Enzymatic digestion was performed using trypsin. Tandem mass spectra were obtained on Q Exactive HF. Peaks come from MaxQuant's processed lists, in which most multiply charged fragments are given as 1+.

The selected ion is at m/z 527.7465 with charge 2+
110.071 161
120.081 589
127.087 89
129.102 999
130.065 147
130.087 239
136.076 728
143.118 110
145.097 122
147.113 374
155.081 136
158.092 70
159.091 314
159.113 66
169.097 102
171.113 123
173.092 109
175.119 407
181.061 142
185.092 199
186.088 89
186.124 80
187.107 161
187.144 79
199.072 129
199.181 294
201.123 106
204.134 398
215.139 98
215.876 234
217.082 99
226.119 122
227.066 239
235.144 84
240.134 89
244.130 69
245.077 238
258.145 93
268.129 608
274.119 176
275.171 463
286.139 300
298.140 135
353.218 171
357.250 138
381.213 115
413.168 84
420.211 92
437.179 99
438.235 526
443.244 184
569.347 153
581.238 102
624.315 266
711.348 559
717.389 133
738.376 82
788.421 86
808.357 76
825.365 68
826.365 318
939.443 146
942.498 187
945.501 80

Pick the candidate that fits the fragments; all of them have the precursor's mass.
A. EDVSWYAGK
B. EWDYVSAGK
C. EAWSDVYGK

Choose A, EDVSWYAGK.

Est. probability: 0.99
Explained peaks:
129.102 → y1-18
130.087 → y1-17
136.076 → immonium Y
147.113 → y1
159.091 → immonium W
186.124 → y2-18
187.107 → y2-17
204.134 → y2
217.082 → a2
227.066 → b2-18
245.077 → b2
258.145 → y3-17
275.171 → y3
413.168 → b4-18
437.179 → int. SWY
438.235 → y4
624.315 → y5
711.348 → y6